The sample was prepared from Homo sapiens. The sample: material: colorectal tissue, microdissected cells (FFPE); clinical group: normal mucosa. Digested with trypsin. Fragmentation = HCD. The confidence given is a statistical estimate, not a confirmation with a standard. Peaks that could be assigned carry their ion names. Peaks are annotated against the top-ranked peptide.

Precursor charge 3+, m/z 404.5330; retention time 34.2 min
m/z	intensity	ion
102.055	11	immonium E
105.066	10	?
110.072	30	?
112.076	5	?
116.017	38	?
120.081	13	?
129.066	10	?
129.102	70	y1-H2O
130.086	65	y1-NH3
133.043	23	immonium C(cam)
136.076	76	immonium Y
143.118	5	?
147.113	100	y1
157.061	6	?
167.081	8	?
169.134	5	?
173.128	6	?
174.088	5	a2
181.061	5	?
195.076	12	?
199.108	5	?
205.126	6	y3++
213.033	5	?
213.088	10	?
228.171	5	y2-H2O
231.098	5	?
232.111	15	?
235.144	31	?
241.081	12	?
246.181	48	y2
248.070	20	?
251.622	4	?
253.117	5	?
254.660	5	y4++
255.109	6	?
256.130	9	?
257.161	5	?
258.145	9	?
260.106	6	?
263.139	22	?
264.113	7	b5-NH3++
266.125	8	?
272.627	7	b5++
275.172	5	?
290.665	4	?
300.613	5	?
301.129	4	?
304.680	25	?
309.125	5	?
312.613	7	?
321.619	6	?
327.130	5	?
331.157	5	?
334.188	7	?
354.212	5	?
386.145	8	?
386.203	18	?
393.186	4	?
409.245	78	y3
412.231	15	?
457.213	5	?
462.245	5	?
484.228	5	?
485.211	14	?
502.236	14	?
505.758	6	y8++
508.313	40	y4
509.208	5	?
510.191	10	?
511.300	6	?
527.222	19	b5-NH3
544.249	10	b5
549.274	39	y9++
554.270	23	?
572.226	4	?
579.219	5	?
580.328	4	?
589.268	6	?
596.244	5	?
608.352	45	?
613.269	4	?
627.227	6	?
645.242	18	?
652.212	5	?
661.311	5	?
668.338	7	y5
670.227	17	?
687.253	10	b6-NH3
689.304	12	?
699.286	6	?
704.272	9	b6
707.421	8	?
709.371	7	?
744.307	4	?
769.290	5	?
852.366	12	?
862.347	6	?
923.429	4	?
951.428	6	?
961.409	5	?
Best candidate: NSREGC(+57.02)VYVK
Probability: 99%
Elemental formula: C50H82N16O17S
Theoretical neutral mass: 1210.5765 Da
Mass error: +0.6 ppm
Explained intensity: 46%
Bonds covered: 7 of 9
Protein: Inner nuclear membrane protein Man1 (LEMD3, Q9Y2U8)
Taxon: Homo sapiens
Precursor neutral mass: 1210.577 Da